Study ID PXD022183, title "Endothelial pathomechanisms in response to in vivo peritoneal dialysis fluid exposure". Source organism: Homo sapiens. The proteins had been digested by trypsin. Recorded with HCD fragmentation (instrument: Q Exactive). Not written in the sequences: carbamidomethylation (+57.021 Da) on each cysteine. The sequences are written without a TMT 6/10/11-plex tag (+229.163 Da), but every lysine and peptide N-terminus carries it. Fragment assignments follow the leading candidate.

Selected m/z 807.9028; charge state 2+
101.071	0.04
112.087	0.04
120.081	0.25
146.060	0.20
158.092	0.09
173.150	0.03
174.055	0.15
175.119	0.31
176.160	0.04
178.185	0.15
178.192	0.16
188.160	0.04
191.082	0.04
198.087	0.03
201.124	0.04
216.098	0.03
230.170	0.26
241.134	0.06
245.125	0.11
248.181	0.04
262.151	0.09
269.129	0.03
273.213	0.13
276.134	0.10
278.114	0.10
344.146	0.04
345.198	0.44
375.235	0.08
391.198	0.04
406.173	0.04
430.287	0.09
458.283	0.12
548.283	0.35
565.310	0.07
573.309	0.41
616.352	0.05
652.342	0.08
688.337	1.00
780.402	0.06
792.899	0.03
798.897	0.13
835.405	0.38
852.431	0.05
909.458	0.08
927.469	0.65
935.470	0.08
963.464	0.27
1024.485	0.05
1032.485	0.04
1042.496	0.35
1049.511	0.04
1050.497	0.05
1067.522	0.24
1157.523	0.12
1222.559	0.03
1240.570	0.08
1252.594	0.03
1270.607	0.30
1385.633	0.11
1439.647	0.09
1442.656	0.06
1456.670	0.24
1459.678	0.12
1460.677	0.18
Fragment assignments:
imm. Q	101.071
imm. R-NH3	112.087
imm. F	120.081
y1-NH3+	158.092
y1+	175.119
int QS-H2O	198.087
int LS	201.124
int QS	216.098
whole tag	230.170
y2-NH3+	245.125
y2+	262.151
int FQ	276.134
int SW[Trp->Kynurenin]	278.114
int LDD	344.146
b1+	345.198
y3+	375.235
int SW[Trp->Kynurenin]L	391.198
int QSW[Trp->Kynurenin]	406.173
a2+	430.287
b2+	458.283
y4-NH3+	548.283
y4+	565.310
b3+	573.309
y5+	652.342
b4+	688.337
y6+	780.402
p-H2O++	798.897
b5+	835.405
y7-H2O+	909.458
y7+	927.469
a6+	935.470
b6+	963.464
y8-H2O+	1024.485
b7-H2O+	1032.485
y8+	1042.496
b7+	1050.497
y9+	1157.523
b8-H2O+	1222.559
b8+	1240.570
y10-H2O+	1252.594
y10+	1270.607
First choice: DLDDFQSW[Trp->Kynurenin]LSR
Probability correct: 90%
Other contenders: none in contention
Modifications: oxidation to kynurenine on W8
Formula: C68[13C]4H108N17[15N]O24
Mass error: +1.4 ppm
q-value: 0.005